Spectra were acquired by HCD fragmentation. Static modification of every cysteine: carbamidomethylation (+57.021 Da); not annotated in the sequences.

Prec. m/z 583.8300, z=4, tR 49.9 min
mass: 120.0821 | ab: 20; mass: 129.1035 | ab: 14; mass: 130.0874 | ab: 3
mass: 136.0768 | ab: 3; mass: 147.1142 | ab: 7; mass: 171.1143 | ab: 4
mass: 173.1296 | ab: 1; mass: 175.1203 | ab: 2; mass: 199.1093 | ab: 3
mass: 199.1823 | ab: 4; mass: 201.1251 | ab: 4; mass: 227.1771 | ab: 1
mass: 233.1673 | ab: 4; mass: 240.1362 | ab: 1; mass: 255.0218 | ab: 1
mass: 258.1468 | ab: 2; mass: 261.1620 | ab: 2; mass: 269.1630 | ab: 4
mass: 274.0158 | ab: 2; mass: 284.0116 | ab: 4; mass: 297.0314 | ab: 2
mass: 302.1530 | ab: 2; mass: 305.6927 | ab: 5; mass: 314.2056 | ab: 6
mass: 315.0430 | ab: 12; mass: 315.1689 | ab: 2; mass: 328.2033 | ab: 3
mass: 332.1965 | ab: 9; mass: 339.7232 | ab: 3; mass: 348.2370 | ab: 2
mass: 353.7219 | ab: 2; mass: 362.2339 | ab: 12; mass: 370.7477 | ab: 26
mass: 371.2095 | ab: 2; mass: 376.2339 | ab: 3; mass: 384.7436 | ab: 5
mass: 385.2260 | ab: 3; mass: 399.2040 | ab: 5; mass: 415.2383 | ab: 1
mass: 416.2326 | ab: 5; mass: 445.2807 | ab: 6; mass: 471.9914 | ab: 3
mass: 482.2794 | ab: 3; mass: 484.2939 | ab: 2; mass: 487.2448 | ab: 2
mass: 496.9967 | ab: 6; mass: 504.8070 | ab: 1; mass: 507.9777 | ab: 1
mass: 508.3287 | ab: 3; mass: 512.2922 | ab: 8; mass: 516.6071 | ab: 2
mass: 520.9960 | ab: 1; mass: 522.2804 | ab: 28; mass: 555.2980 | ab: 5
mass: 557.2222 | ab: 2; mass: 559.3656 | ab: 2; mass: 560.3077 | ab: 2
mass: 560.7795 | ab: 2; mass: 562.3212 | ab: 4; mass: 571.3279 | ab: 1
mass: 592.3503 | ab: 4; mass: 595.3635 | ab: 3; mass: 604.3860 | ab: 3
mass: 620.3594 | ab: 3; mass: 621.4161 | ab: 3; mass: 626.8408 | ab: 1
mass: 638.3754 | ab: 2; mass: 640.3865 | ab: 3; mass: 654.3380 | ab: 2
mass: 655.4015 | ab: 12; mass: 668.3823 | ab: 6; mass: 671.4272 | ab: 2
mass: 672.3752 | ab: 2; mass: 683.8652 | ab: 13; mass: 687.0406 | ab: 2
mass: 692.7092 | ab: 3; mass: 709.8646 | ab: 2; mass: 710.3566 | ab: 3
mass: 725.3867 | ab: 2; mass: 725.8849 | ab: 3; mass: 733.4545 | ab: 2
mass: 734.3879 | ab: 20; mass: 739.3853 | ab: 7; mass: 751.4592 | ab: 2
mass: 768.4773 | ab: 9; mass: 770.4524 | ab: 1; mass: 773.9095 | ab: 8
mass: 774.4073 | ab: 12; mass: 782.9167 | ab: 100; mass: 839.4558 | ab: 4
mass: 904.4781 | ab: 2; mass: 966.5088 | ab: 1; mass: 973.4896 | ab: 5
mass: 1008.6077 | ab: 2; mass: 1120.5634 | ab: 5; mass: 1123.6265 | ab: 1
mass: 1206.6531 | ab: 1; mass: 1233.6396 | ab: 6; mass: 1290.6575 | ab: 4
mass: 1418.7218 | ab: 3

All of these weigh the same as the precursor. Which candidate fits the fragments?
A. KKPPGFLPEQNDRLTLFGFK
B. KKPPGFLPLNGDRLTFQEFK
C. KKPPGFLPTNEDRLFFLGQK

(C)

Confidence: 0.99
Peak identities: 782.9167 -> y13(2+); 522.2804 -> y13(3+); 734.3879 -> y12(2+); 120.0821 -> immonium F; 129.1035 -> b2(2+); 683.8652 -> y11(2+); 655.4015 -> b6; 774.4073 -> y13-17(2+); 768.4773 -> b7; 332.1965 -> y3; 512.2922 -> internal PPGFL; 773.9095 -> y13-18(2+); 147.1142 -> y1; 445.2807 -> y4; 384.7436 -> b7(2+); 399.2040 -> internal PPGF; 233.1673 -> internal FL-28; 562.3212 -> y9(2+); 839.4558 -> y14(2+); 171.1143 -> internal LG; 592.3503 -> y5; 376.2339 -> b7-17(2+); 328.2033 -> b6(2+); 130.0874 -> y1-17; 725.8849 -> y12-18(2+) 13C; 692.7092 -> y18(3+); 199.1093 -> internal PT; 385.2260 -> internal DRL; 508.3287 -> b5; 904.4781 -> y15-17(2+); 258.1468 -> y2-17; 638.3754 -> b6-17; 1008.6077 -> y8; 751.4592 -> b7-17; 302.1530 -> internal PGF; 315.1689 -> y3-17; 725.3867 -> y12-18(2+); 557.2222 -> internal PTNED; 261.1620 -> internal FL; 654.3380 -> b12-17(2+); 415.2383 -> internal PGFL; 504.8070 -> y8(2+); 626.8408 -> y10(2+); 1123.6265 -> y9